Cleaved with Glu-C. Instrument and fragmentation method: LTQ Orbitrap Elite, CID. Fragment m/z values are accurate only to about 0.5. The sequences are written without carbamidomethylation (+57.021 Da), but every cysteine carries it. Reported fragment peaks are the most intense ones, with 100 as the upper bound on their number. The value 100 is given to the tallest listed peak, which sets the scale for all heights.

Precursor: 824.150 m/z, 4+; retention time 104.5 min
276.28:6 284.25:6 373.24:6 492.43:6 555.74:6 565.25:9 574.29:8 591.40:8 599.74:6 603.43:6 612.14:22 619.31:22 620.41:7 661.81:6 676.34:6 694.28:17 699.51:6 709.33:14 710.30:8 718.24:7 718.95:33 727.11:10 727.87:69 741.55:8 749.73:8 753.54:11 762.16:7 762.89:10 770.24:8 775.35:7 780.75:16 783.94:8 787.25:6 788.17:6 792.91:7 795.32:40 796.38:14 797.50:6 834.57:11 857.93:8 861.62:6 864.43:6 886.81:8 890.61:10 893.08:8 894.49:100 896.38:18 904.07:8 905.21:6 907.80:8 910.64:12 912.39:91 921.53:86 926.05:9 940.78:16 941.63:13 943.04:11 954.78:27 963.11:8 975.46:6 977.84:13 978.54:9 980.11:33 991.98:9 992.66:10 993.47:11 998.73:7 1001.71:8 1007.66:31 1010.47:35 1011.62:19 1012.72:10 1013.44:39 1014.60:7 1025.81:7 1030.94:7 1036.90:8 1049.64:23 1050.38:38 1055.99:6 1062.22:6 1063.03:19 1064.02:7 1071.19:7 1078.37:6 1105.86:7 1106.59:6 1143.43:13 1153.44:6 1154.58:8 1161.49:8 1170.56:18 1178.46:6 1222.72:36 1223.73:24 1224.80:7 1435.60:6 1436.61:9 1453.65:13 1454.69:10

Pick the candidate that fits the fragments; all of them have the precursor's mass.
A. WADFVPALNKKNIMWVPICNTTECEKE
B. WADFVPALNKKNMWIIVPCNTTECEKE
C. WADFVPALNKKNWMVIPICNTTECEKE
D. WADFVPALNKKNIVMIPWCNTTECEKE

Best fit: D

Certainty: 99%
Peak assignments: y2 276.28, b3 373.24, y4 565.25, b5 619.31, b5 isotope 620.41, y5-H2O 676.34, y5 694.28, b13^2+ 749.73, y12^2+ 783.94, b7 787.25, y6 795.32, y6 isotope 796.38, b15^2+ 864.43, y7 896.38, b23^3+ 910.64, y8-NH3 993.47, y8 1010.47, y8 isotope 1011.62, b26^3+ 1049.64, b18^2+ 1063.03, y9-NH3 1153.44, y9 1170.56, y11-H2O 1435.60, y11 1453.65, y11 isotope 1454.69